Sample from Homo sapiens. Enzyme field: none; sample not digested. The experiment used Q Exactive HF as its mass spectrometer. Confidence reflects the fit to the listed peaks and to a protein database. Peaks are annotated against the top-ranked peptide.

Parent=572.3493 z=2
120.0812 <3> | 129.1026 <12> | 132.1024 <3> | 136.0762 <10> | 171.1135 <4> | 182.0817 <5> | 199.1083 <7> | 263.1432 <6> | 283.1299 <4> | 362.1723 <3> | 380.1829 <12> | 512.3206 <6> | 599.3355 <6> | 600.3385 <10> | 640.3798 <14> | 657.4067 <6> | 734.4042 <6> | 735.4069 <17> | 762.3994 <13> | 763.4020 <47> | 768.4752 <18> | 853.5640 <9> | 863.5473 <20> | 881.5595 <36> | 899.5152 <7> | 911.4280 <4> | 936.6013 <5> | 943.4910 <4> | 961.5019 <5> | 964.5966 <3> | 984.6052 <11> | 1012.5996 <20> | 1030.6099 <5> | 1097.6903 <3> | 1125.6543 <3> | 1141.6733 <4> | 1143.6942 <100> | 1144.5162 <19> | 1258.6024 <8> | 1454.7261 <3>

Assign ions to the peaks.
132.1024 y1, 263.1432 y2, 512.3206 b4, 640.3798 b5, 768.4752 b6, 853.5640 a7, 863.5473 b7-H2O, 881.5595 b7, 984.6052 a8, 1012.5996 b8, 1143.6942 precursor

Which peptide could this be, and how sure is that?
* REIIQKLML, firm

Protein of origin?
Plastin-3 (PLS3, P13797), residues 54 to 62.

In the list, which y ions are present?
y1 and y2.

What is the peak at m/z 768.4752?
m/z 768.4752 is assigned as b6, that is, the first 6 residues (REIIQK), charge 1+.

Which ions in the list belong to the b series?
b4, b5, b6, b7 and b8.